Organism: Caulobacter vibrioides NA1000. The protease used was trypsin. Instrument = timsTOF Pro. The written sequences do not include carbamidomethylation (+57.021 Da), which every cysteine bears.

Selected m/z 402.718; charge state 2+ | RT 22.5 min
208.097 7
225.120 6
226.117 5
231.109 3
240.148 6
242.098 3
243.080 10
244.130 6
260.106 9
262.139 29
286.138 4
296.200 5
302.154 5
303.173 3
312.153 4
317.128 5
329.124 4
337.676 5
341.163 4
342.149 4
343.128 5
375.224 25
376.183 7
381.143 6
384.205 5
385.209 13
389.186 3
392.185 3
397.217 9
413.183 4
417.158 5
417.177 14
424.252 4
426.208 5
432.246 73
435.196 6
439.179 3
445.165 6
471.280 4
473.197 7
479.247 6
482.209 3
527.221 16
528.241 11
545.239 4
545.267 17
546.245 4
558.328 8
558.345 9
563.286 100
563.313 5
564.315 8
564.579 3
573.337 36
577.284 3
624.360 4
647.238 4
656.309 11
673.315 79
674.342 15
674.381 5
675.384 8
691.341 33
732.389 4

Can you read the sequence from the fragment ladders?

Given a precursor m/z of 402.718 and a charge of 2+, the neutral mass equals 803.421 Da.

y series, C-terminal residue first, counted from water plus a proton (19.018):
y2 262.139: +243.121 = a gap, perhaps D + K, or R + S
y3 375.224: +113.085 = L/I
y4 432.246: +57.022 = G
y5 563.286: +131.040 = M
y6 691.341: +128.055 = Q
Delta mass, final y ion to intact peptide (MH+): 113.09 = L/I

These steps get as far as LQMGL(243.121 Da), leaving the gaps open. I and L are not distinguished.

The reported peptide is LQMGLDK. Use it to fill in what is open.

243.121: DK, 243.122 by calculation
Whole peptide: calculated 803.421 Da, measured 803.421.

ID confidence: secure
Annotation: b2-NH3+ at 225.120, y2-H2O+ at 244.130, int. QM at 260.106, y2+ at 262.139, int. GLD at 286.138, int. MGL at 302.154, int. QMG at 317.128, y3+ at 375.224, b4-NH3+ at 413.183, int. MGLD at 417.177, y4+ at 432.246, y5-H2O+ at 545.267, y5+ at 563.286, y6+ at 691.341